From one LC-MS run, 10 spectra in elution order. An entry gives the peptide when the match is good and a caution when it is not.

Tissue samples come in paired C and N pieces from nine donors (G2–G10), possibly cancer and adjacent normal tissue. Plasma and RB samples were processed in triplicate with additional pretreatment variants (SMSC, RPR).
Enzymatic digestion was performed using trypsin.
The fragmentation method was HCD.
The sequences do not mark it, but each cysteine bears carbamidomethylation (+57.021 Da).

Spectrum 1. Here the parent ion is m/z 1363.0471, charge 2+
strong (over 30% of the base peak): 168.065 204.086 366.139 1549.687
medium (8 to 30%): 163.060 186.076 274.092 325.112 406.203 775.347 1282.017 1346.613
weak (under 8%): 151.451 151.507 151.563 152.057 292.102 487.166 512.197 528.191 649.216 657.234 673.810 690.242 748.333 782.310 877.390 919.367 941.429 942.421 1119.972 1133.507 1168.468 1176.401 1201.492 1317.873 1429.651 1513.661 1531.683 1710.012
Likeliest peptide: NVTLHCTDGSSR plus an N-glycan near 1378 Da; its composition is open
Estimated confidence: very likely, 90%
Also possible: none close
Precursor neutral mass: 2724.080 Da
Peak labels:
ion	m/z
HexNAc-2H2O oxonium	168.065
HexNAc-H2O oxonium	186.076
HexNAc oxonium	204.086
HexHexNAc oxonium	366.139
y4	406.203
Hex2HexNAc oxonium	528.191
Y0^2	673.810
Y1^2	775.347
y7	782.310
y8	919.367
b8	941.429
Y5^2	1119.972
y10	1133.507
Y0	1346.613
Y1	1549.687

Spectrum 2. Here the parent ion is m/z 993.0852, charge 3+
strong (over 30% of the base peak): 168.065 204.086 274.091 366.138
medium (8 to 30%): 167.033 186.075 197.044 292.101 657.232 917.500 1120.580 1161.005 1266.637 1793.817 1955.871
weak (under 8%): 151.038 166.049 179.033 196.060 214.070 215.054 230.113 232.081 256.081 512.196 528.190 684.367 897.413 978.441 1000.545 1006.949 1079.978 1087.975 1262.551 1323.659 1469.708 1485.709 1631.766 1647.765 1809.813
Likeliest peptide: TQIQN(+2059.73)VSK
Estimated confidence: very likely, 90%
Also possible: none close
Share of listed intensity explained: 81%
Precursor neutral mass: 2976.234 Da
Peak labels:
ion	m/z
HexNAc-2H2O oxonium	168.065
HexNAc-H2O oxonium	186.075
HexNAc oxonium	204.086
b2	230.113
NeuAc-H2O oxonium	274.091
NeuAc oxonium	292.101
HexHexNAc oxonium	366.138
HexHexNAcFuc oxonium	512.196
Hex2HexNAc oxonium	528.190
HexHexNAcNeuAc oxonium	657.232
b6	684.367
Y0	917.500
Y1	1120.580
Y1+Fuc	1266.637
Y2	1323.659
Y2+Fuc	1469.708
Y3	1485.709
Y4	1647.765
Y5	1809.813

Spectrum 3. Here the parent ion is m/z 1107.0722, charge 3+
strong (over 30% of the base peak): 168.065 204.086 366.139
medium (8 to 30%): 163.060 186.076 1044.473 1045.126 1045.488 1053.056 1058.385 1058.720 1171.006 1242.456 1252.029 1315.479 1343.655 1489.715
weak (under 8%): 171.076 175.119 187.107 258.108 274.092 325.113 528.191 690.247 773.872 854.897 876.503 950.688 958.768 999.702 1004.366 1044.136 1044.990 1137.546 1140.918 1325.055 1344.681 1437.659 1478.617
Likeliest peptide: unassigned
Precursor neutral mass: 3318.195 Da

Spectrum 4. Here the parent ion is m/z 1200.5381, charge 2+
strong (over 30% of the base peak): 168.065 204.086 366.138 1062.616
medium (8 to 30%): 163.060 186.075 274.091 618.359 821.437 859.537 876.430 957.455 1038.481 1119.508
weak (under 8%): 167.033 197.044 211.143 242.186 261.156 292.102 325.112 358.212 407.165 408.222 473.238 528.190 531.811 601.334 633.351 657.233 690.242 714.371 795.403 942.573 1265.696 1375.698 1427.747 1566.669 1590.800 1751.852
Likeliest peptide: LKPLFNK, glycosylated (about 1541 Da of glycan, composition uncertain)
Estimated confidence: very likely, 90%
Also possible: none close
Precursor neutral mass: 2399.062 Da
Peak labels:
ion	m/z
HexNAc-2H2O oxonium	168.065
HexNAc-H2O oxonium	186.075
HexNAc oxonium	204.086
int PL	211.143
b2	242.186
y2	261.156
int PLF	358.212
HexHexNAc oxonium	366.138
y3	408.222
Hex2HexNAc oxonium	528.190
Y1^2	531.811
y5-NH3	601.334
y5	618.359
Y2^2	633.351
Y3^2	714.371
Y4^2	795.403
Y0	859.537
Y5^2	876.430
Y1	1062.616
Y2	1265.696
Y3	1427.747
Y5	1751.852

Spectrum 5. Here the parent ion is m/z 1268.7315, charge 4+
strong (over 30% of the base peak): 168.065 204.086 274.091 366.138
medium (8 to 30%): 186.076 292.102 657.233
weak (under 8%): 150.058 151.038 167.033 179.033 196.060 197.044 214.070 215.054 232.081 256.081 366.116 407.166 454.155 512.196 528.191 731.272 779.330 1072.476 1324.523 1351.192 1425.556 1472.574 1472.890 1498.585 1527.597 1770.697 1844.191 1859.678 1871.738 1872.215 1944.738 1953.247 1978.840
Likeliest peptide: no reliable match
Precursor neutral mass: 5070.897 Da

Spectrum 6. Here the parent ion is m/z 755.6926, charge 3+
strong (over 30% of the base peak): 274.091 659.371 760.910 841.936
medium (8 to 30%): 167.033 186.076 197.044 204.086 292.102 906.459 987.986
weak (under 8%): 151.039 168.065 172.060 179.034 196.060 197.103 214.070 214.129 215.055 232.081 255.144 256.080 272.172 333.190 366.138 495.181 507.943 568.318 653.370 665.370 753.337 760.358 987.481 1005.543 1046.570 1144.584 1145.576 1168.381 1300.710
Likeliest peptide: GRVPT(+947.32)AAPPAQPR
Estimated confidence: very likely, 90%
Also possible: none close
Share of listed intensity explained: 70%
Precursor neutral mass: 2264.056 Da
Peak labels:
ion	m/z
HexNAc-2H2O oxonium	168.065
HexNAc-H2O oxonium	186.076
b2-NH3	197.103
HexNAc oxonium	204.086
b2	214.129
y2-NH3	255.144
y2	272.172
NeuAc-H2O oxonium	274.091
NeuAc oxonium	292.102
y6^2	333.190
HexHexNAc oxonium	366.138
y5	568.318
b7	653.370
Y0^2	659.371
y6	665.370
Y1^2	760.910
y10	1005.543
b11	1046.570

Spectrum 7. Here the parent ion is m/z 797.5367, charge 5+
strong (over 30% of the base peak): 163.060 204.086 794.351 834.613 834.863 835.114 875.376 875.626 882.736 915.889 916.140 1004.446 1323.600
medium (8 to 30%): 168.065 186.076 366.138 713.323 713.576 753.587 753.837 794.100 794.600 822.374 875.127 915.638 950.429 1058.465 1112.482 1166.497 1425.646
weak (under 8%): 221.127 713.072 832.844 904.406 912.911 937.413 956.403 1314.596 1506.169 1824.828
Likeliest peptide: no reliable match
Precursor neutral mass: 3982.647 Da

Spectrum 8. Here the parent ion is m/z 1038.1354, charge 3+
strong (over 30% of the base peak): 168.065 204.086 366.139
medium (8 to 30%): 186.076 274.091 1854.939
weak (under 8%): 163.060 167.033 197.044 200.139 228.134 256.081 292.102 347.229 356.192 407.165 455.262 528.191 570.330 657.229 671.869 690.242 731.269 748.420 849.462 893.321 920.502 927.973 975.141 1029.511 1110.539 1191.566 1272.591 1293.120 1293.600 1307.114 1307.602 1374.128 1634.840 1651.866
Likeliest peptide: NLQVYNATSNSLTVK plus an N-glycan near 1461 Da; its composition is open
Estimated confidence: very likely, 90%
Also possible: none close
Precursor neutral mass: 3111.384 Da
Peak labels:
ion	m/z
HexNAc-2H2O oxonium	168.065
HexNAc-H2O oxonium	186.076
a2	200.139
HexNAc oxonium	204.086
b2	228.134
y3	347.229
b3	356.192
HexHexNAc oxonium	366.139
b4	455.262
Hex2HexNAc oxonium	528.191
y7	748.420
y8	849.462
y9	920.502
Y1^2	927.973
Y2^2	1029.511
Y3^2	1110.539
Y4^2	1191.566
Y5^2	1272.591
Y0	1651.866
Y1	1854.939

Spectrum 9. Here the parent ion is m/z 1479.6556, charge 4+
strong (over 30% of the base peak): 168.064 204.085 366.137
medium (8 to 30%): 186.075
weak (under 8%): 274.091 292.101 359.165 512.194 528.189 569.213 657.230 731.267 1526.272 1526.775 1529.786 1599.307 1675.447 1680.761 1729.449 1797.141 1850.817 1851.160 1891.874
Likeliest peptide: none found
Precursor neutral mass: 5914.593 Da

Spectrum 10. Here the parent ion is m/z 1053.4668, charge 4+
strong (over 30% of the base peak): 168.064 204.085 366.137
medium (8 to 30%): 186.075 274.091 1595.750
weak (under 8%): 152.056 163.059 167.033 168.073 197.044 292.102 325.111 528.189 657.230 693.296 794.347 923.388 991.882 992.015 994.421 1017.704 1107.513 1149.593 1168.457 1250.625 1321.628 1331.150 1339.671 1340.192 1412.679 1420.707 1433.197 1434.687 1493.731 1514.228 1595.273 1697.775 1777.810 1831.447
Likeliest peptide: FVN(+2116.76)VTIVTILAETTSDNEK
Estimated confidence: very likely, 90%
Also possible: none close
Share of listed intensity explained: 80%
Precursor neutral mass: 4209.838 Da
Peak labels:
ion	m/z
HexNAc-2H2O oxonium	168.064
HexNAc-H2O oxonium	186.075
HexNAc oxonium	204.085
NeuAc-H2O oxonium	274.091
NeuAc oxonium	292.102
HexHexNAc oxonium	366.137
Hex2HexNAc oxonium	528.189
HexHexNAcNeuAc oxonium	657.230
y6	693.296
y7	794.347
y8	923.388
y9	994.421
y10	1107.513
Y2^2	1250.625
y12	1321.628
Y4^2	1412.679
y13	1420.707
Y5^2	1493.731